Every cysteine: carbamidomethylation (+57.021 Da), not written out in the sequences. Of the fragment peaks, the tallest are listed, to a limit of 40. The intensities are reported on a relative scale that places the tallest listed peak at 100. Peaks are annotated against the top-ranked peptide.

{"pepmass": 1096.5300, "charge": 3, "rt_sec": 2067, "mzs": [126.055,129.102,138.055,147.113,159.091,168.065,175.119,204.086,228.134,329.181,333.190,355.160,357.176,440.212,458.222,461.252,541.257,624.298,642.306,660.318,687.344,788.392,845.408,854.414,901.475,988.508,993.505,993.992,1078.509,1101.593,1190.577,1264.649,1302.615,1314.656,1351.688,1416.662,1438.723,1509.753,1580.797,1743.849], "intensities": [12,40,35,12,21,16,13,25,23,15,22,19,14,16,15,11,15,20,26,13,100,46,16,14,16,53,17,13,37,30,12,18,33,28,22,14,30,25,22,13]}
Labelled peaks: 147.11 -> y1 +K; 333.19 -> y2 +W; 461.25 -> y3 +Q; 687.34 -> y5 +PE; 788.39 -> y6 +T; 901.48 -> y7 +L; 988.51 -> y8 +S; 1101.59 -> y9 +L; 1264.65 -> y10 +Y; 1351.69 -> y11 +S; 1438.72 -> y12 +S; 1509.75 -> y13 +A; 1580.80 -> y14 +A; 1743.85 -> y15 +Y; 993.51 -> y17^2+ +NK; 1314.66 -> y23^2+; 228.13 -> b3 +AGV; 357.18 -> b4 +E; 458.22 -> b5 +T; 660.32 -> b7 +TT; 1302.62 -> b13; 1416.66 -> b14 +N; 854.41 -> b16^2+ +KY; 129.10 -> y1-18; 440.21 -> b5-18; 541.26 -> b6-18; 642.31 -> b7-18; 845.41 -> b16-18^2+; 329.18 -> a4; 355.16 -> internal PEQ; 159.09 -> imm(W)
Match: AGVETTTPSKQSN(deam)NKYAASSYLSLTPEQWK, 0.70; else AGVETTTPSKQ(deam)SNNKYAASSYLSLTPEQWK, 0.10; else AGVETTTPSKQSNN(deam)KYAASSYLSLTPEQWK, 0.10
Localization is not certain.

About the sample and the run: Derived from Homo sapiens. Fragmentation was done with HCD.